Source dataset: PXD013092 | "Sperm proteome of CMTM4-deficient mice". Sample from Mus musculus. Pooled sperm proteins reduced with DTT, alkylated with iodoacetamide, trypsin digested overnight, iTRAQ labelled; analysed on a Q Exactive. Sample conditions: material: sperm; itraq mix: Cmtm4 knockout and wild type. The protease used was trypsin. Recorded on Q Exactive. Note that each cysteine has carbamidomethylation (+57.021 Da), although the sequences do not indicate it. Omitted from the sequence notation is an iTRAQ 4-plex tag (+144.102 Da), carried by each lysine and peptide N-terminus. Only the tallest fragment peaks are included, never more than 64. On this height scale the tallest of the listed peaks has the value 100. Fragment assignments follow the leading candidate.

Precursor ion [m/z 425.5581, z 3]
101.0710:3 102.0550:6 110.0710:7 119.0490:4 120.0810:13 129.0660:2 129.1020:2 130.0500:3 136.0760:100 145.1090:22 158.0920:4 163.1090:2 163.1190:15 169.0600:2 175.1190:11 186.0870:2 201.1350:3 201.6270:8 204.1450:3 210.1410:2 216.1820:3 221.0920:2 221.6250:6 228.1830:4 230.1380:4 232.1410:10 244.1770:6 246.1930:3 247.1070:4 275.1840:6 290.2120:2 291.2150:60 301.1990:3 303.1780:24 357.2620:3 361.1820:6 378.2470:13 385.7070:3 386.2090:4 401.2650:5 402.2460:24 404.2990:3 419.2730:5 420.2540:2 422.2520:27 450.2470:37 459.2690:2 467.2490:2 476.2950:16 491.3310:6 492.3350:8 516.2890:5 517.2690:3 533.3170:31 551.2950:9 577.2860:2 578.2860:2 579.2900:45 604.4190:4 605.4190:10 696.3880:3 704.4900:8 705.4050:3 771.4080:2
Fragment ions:
291.2150 → y1 +K
419.2730 → y2 +Q
210.1410 → y2 2+
476.2950 → y3 +G
533.3170 → y4 +G
232.1410 → b1 +S
303.1780 → b2 +A
450.2470 → b3 +F
579.2900 → b4 +E
401.2650 → y2-H2O
402.2460 → y2-NH3
201.6270 → y2-NH3 2+
459.2690 → y3-NH3
230.1380 → y3-NH3 2+
516.2890 → y4-NH3
204.1450 → a1
275.1840 → a2
422.2520 → a3
551.2950 → a4
158.0920 → GQ-CO internal
186.0870 → GQ internal
221.0920 → YG internal
101.0710 → imm(Q)
102.0550 → imm(E)
120.0810 → imm(F)
136.0760 → imm(Y)
145.1090 → cleaved tag
Peptide call: SAFEYGGQK
Reliability: 0.99
Modified residues: only the fixed ones; Molecular formula: C52[13C]6H87N13[15N]2O17; Theoretical neutral mass: 1273.6546 Da; Error: -1.7 ppm; Intensity explained: 74%; Cleavages seen: 8 of 8; Protein match: Delta-1-pyrroline-5-carboxylate dehydrogenase, mitochondrial (Aldh4a1, Q8CHT0); Precursor neutral mass: 1273.652 Da; Order not fixed by the main ion series: none